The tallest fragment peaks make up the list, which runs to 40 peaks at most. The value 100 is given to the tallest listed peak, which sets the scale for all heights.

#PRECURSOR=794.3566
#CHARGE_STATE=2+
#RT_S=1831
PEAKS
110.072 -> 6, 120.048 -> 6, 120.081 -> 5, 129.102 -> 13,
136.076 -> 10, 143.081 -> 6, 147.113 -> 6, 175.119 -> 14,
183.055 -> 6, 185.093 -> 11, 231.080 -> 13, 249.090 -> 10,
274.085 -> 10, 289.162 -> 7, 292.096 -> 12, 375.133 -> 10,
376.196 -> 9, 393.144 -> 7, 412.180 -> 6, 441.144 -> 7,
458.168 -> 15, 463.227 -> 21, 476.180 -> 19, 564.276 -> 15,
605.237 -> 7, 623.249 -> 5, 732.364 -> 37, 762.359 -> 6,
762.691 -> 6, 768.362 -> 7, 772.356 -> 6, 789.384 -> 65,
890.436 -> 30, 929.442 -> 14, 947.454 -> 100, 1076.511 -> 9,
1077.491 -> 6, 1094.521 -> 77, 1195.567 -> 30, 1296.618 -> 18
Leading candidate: GSM[Oxidation]TTFGTGPATSSNR
Estimated confidence: very high, 99%
Bond coverage: 12 of 15
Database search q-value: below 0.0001
Observed mass: 1586.699 Da
Interpreted peaks: F immonium (120.081), y_1 (175.119), int(M[Oxidation]T-18) (231.080), int(M[Oxidation]T) (249.090), b_3-18 (274.085), y_2 (289.162), b_3 (292.096), b_4-18 (375.133), y_3 (376.196), b_4 (393.144), y_4 (463.227), b_5-18 (476.180), y_5 (564.276), b_6-18 (623.249), y_7 (732.364), prec-64^2 (762.359), y_8-17 (772.356), y_8 (789.384), y_9 (890.436), y_10-18 (929.442), y_10 (947.454), y_11-18 (1076.511), y_11-17 (1077.491), y_11 (1094.521), y_12 (1195.567), y_13 (1296.618)

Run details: Sample: Drosophila melanogaster. Protease: trypsin. The fragmentation method was HCD, and the measurements were made on Q Exactive.